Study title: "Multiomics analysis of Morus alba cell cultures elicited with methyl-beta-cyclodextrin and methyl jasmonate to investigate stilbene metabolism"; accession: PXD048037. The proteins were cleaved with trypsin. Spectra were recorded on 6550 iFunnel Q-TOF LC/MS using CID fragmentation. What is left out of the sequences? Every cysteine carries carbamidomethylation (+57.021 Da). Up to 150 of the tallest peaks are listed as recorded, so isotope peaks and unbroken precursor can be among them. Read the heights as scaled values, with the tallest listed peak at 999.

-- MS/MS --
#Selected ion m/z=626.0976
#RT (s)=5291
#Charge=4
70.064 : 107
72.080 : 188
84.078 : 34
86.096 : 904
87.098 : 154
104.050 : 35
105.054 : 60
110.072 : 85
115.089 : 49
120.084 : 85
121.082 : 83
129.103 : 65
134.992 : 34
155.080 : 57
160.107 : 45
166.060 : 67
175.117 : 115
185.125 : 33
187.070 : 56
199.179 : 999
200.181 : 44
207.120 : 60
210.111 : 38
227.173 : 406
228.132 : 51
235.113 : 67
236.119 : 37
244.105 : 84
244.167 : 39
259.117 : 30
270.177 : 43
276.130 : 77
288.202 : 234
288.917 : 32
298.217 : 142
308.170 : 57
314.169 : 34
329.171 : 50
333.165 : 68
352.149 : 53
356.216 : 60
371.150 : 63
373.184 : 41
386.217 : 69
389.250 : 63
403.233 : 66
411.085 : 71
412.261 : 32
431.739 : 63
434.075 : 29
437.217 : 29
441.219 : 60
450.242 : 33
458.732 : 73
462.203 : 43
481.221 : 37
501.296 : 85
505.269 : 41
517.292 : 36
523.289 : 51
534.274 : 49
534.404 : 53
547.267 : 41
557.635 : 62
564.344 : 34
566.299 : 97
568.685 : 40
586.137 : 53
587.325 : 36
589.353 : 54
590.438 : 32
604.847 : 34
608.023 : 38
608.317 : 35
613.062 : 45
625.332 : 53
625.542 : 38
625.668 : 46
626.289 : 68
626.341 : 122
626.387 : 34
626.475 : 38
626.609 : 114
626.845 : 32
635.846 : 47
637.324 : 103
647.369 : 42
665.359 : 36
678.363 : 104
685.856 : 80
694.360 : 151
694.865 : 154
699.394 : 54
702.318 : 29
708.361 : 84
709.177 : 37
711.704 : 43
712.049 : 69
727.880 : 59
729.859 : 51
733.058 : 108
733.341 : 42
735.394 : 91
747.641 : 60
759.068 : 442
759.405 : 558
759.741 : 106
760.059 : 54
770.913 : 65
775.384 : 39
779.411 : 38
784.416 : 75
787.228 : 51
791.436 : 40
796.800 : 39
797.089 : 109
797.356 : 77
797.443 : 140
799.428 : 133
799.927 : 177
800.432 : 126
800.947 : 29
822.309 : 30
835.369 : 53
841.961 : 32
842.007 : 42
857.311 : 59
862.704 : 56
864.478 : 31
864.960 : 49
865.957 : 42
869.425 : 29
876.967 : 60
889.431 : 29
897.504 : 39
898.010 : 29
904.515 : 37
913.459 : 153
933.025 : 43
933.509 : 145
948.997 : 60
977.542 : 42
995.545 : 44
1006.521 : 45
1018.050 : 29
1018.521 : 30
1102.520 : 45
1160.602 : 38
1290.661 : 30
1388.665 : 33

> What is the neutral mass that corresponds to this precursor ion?
The m/z less the proton mass (1.00728), all multiplied by 4, is 2500.361 Da.

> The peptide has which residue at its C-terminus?
Arginine, written R.

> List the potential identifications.
LLAAVHAIDPLPHFNALAAYDLR, high

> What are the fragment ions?
70.06 is imm. P; 72.08 is imm. V; 86.10 is imm. L/I; 87.10 is imm. L/I isotope; 110.07 is imm. H; 175.12 is y1; 199.18 is a2; 200.18 is a2 isotope; 227.17 is b2; 288.20 is y2; 298.22 is b3; 308.17 is int. AVH; 403.23 is y3; 501.30 is b10^2+; 566.30 is y4; 637.32 is y5; 685.86 is y12-17^2+; 694.36 is y12^2+; 694.87 is y12^2+ isotope; 708.36 is y6; 711.70 is y19^3+; 735.39 is y20^3+; 759.07 is y21^3+; 759.41 is y21^3+ isotope; 759.74 is y21^3+ 2nd isotope; 799.43 is y14^2+; 799.93 is y14^2+ isotope; 800.43 is y14^2+ 2nd isotope; 897.50 is b17^2+; 898.01 is b17^2+ isotope; 904.52 is b9; 933.03 is b18^2+; 949.00 is y17^2+; 1006.52 is y9; 1290.66 is y11

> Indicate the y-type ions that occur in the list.
y1, y2, y3, y4, y5, y6, y9, y11, y12, y14, y17, y19, y20 and y21.

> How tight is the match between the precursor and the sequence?
Since the calculated m/z is 626.0970, the error works out to +0.9 ppm.

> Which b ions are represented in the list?
b2, b3, b9, b10, b17 and b18.